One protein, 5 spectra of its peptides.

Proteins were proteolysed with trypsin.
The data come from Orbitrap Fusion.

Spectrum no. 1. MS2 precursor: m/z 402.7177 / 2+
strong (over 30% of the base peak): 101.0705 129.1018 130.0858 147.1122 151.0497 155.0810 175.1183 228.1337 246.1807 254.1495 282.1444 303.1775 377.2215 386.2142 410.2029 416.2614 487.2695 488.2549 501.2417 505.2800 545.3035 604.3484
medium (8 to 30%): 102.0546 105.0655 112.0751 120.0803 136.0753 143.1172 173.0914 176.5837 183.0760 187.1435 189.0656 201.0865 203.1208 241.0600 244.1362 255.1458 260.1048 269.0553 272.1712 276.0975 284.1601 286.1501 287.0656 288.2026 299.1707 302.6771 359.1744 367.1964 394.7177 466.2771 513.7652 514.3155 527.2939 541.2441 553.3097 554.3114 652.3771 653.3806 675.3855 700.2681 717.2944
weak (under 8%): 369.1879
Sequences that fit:
  EAVQMVK - 99%
Peaks accounted for: 147.1122 y1 | 246.1807 y2 | 377.2215 y3 | 505.2800 y4 | 604.3484 y5 | 302.6771 y5^2 | 675.3855 y6 | 201.0865 b2 | 129.1018 y1-H2O | 130.0858 y1-NH3 | 487.2695 y4-H2O | 488.2549 y4-NH3 | 183.0760 b2-H2O | 282.1444 b3-H2O | 410.2029 b4-H2O | 541.2441 b5-H2O | 102.0546 a1 | 173.0914 a2 | 299.1707 int(AVQ) | 359.1744 int(VQM) | 101.0705 imm Q

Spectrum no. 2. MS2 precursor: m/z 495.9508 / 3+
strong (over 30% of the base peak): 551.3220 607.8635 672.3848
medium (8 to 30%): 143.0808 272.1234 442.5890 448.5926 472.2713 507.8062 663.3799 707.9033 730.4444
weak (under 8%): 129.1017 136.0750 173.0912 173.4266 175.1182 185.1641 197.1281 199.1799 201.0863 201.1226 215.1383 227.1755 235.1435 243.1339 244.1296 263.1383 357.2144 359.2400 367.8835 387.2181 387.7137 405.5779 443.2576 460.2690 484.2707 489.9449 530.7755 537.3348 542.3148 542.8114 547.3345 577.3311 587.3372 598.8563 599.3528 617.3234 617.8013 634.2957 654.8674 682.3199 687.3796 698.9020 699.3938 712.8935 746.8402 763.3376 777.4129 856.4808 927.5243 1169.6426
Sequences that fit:
  AAEISKLREELAR - 99%
Peaks accounted for: 175.1182 y1 | 359.2400 y3 | 617.3234 y5 | 387.2181 y6^2 | 507.8062 y8^2 | 551.3220 y9^2 | 607.8635 y10^2 | 405.5779 y10^3 | 672.3848 y11^2 | 448.5926 y11^3 | 707.9033 y12^2 | 472.2713 y12^3 | 143.0808 b2 | 272.1234 b3 | 357.2144 b7^2 | 542.3148 y9-H2O^2 | 542.8114 y9-NH3^2 | 598.8563 y10-H2O^2 | 599.3528 y10-NH3^2 | 663.3799 y11-H2O^2 | 698.9020 y12-H2O^2 | 699.3938 y12-NH3^2 | 244.1296 a3 | 489.9449 parent-H2O^3 | 173.0912 int(AE-CO) | 201.0863 int(AE) | 201.1226 int(IS) | 215.1383 int(EI-CO) | 243.1339 int(EI)

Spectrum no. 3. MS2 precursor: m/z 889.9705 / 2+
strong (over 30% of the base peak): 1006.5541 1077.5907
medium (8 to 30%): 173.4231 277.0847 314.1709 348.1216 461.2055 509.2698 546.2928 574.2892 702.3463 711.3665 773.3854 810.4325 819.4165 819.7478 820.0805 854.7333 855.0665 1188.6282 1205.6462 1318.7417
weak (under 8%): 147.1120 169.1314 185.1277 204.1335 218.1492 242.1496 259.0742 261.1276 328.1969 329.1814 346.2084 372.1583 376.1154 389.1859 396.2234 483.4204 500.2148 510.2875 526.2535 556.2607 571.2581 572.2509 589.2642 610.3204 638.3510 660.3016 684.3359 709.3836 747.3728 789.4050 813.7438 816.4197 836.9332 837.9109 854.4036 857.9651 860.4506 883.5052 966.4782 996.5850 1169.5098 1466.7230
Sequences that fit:
  LAEM[+15.9949]LQAPVVTTYQAK - 99%
Peaks accounted for: 147.1120 y1 | 218.1492 y2 | 346.2084 y3 | 509.2698 y4 | 610.3204 y5 | 711.3665 y6 | 810.4325 y7 | 1006.5541 y9 | 1077.5907 y10 | 1205.6462 y11 | 1318.7417 y12 | 185.1277 b2 | 314.1709 b3 | 461.2055 b4 | 574.2892 b5 | 702.3463 b6 | 773.3854 b7 | 328.1969 y3-H2O | 329.1814 y3-NH3 | 1188.6282 y11-NH3 | 510.2875 b5-CH4SO | 638.3510 b6-CH4SO | 684.3359 b6-H2O | 709.3836 b7-CH4SO | 546.2928 a5 | 857.9651 parent-CH4SO^2 | 242.1496 int(LQ) | 259.0742 int(EM[+15.9949]-H2O) | 261.1276 int(M[+15.9949]L) | 277.0847 int(EM[+15.9949]) | 348.1216 int(AEM[+15.9949]) | 389.1859 int(M[+15.9949]LQ) | 396.2234 int(QAPV)

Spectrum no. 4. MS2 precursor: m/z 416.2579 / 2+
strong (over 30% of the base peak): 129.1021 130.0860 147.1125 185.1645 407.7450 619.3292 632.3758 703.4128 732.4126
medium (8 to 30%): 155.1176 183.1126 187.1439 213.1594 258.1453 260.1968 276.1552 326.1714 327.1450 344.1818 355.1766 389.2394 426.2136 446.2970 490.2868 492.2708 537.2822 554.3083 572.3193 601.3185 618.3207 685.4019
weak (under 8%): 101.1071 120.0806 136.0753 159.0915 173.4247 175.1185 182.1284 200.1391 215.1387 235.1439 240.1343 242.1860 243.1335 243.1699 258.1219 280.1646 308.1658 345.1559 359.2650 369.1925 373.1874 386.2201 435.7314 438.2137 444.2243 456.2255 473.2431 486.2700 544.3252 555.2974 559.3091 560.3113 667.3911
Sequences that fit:
  KAWSVLK - 99%
Peaks accounted for: 147.1125 y1 | 260.1968 y2 | 359.2650 y3 | 446.2970 y4 | 632.3758 y5 | 703.4128 y6 | 200.1391 b2 | 386.2201 b3 | 572.3193 b5 | 685.4019 b6 | 129.1021 y1-H2O | 130.0860 y1-NH3 | 242.1860 y2-H2O | 243.1699 y2-NH3 | 215.1387 y4-NH3^2 | 182.1284 b2-H2O | 183.1126 b2-NH3 | 369.1925 b3-NH3 | 456.2255 b4-NH3 | 554.3083 b5-H2O | 555.2974 b5-NH3 | 667.3911 b6-H2O | 101.1071 a1 | 544.3252 a5 | 407.7450 parent-NH3^2 | 185.1645 int(VL-CO) | 213.1594 int(VL) | 258.1219 int(AW) | 327.1450 int(AWS-H2O) | 345.1559 int(AWS) | 355.1766 int(WSV-H2O) | 373.1874 int(WSV) | 444.2243 int(AWSV) | 486.2700 int(WSVL) | 159.0915 imm W

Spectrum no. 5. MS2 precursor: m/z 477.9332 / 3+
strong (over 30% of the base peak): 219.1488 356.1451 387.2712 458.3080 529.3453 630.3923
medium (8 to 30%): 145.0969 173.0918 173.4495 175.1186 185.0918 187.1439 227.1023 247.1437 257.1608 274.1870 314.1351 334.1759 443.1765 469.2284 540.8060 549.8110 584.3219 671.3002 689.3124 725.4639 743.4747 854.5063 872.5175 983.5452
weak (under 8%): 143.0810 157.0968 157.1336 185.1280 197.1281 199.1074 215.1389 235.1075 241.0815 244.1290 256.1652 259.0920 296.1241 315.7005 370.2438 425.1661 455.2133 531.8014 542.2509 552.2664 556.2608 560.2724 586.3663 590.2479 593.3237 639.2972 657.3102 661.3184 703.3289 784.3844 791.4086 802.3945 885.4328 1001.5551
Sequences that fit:
  VFSPEELTAALVR - 99%
Peaks accounted for: 175.1186 y1 | 274.1870 y2 | 387.2712 y3 | 458.3080 y4 | 529.3453 y5 | 630.3923 y6 | 315.7005 y6^2 | 743.4747 y7 | 872.5175 y8 | 1001.5551 y9 | 549.8110 y10^2 | 593.3237 y11^2 | 247.1437 b2 | 334.1759 b3 | 560.2724 b5 | 689.3124 b6 | 802.3945 b7 | 257.1608 y2-NH3 | 370.2438 y3-NH3 | 725.4639 y7-H2O | 854.5063 y8-H2O | 983.5452 y9-H2O | 540.8060 y10-H2O^2 | 584.3219 y11-H2O^2 | 671.3002 b6-H2O | 784.3844 b7-H2O | 885.4328 b8-H2O | 219.1488 a2 | 661.3184 a6 | 143.0810 int(AA) | 145.0969 int(TA-CO) | 157.0968 int(SP-CO) | 157.1336 int(AL-CO) | 173.0918 int(TA) | 185.0918 int(SP) | 185.1280 int(AL) | 187.1439 int(LT-CO) | 197.1281 int(LT-H2O) | 199.1074 int(PE-CO) | 215.1389 int(LT) | 227.1023 int(PE) | 235.1075 int(FS) | 241.0815 int(EE-H2O) | 244.1290 int(TAA) | 256.1652 int(AAL) | 259.0920 int(EE) | 296.1241 int(SPE-H2O) | 314.1351 int(SPE) | 356.1451 int(PEE) | 443.1765 int(SPEE) | 469.2284 int(PEEL)

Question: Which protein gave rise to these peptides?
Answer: Glyoxylate carboligase (ABID13_002831, A0AA41K554, Enterocloster citroniae).

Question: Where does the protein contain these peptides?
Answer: KAWSVLK (126-132), EAVQMVK (192-198), LAEMLQAPVVTTYQAK (223-238), AAEISKLREELAR (343-355), VFSPEELTAALVR (512-524).

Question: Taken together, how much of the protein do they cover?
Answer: covered=56; length=564 residues; coverage=10%